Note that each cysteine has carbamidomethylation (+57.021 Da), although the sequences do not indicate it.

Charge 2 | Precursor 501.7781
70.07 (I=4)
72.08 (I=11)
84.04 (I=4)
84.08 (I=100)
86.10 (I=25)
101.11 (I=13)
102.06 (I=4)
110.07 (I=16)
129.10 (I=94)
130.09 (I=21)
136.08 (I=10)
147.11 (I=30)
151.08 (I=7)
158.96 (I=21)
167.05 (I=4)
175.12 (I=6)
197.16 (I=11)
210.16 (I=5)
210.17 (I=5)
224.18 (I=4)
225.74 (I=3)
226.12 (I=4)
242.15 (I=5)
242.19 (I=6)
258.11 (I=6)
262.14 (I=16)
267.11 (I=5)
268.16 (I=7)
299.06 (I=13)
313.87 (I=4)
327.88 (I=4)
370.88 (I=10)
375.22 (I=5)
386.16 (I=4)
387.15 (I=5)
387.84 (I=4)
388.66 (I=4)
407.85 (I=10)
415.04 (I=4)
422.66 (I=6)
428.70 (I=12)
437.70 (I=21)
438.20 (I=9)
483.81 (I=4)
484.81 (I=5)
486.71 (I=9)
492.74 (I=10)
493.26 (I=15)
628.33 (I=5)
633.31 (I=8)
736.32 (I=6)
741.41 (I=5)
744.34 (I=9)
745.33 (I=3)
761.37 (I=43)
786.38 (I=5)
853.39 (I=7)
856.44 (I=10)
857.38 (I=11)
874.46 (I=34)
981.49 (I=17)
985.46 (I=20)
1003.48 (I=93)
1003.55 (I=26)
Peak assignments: y1 = 147.11, y2 = 262.14, y3 = 375.22, y5 = 633.31, y6 = 761.37, y7 = 874.46, b2 = 242.19, b5 = 628.33, b6 = 741.41, b7 = 856.44, y1-18 = 129.10, y1-17 = 130.09, y6-17 = 744.34, b2-18 = 224.18, a1 = 101.11, precursor-17^2+ = 493.26, internal QEE = 387.15, E-18 immonium = 84.04, K-17 immonium = 84.08, L/I immonium = 86.10, E immonium = 102.06
Call: KLQEEIDK (prob. 99%)
Theoretical neutral mass: 1001.5393 Da
Error: +2.3 ppm
Intensity explained: 50%
Cleavages seen: 6 of 7
Measured neutral mass: 1001.542 Da

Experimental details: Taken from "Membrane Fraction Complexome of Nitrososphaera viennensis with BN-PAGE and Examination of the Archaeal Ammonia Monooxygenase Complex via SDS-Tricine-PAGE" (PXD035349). The sample material stems from Nitrososphaera viennensis EN76. Experimental condition: strain: EN76; material: membrane fraction; medium: freshwater medium with ammonium chloride and pyruvate; setting: continuous bioreactor culture; extract: n-dodecyl-beta-D-maltoside solubilised membrane proteins, gel bands. Peptides were generated by digestion with trypsin. Data were collected on Q Exactive HF. Peaks come from MaxQuant's processed lists, in which most multiply charged fragments are given as 1+.